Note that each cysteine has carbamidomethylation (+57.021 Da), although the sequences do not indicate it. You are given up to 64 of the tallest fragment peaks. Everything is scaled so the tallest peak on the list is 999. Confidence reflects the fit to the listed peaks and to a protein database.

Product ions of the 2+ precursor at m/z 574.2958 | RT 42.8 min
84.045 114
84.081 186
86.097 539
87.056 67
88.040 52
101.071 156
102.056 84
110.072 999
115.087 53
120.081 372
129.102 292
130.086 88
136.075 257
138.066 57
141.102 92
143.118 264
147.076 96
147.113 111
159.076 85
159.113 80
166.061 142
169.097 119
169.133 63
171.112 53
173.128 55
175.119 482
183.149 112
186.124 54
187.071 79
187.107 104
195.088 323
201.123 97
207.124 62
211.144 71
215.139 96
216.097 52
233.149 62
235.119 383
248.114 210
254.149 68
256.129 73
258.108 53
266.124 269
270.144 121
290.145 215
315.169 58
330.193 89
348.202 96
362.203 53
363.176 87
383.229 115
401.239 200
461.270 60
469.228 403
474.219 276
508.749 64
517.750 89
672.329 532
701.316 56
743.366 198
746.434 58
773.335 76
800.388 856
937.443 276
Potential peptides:
1. IPHGAPGVEDR	0.99
PTMs: none
Elemental formula: C49H78N16O16
Monoisotopic mass: 1146.5782 Da
Precursor error: -1.0 ppm
Neutral mass: 1146.577 Da
Assigned peaks:
175.119 y1
290.145 y2
672.329 y6
743.366 y7
800.388 y8
937.443 y9
469.228 y9²⁺
517.750 y10²⁺
211.144 b2
348.202 b3
508.749 y10-H2O²⁺
330.193 b3-H2O
183.149 a2
141.102 int. AP-CO
169.097 int. AP
195.088 int. HG
207.124 int. PH-CO
235.119 int. PH
254.149 int. PGV
266.124 int. HGA
363.176 int. PHGA
84.045 imm E-H2O
86.097 imm L/I
88.040 imm D
102.056 imm E
110.072 imm H

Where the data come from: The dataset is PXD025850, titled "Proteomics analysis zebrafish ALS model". The sample comes from Danio rerio. Recorded for this sample: material: whole larvae; time: 6 days post fertilization. Proteins were cut into peptides with trypsin. Data were collected on Q Exactive.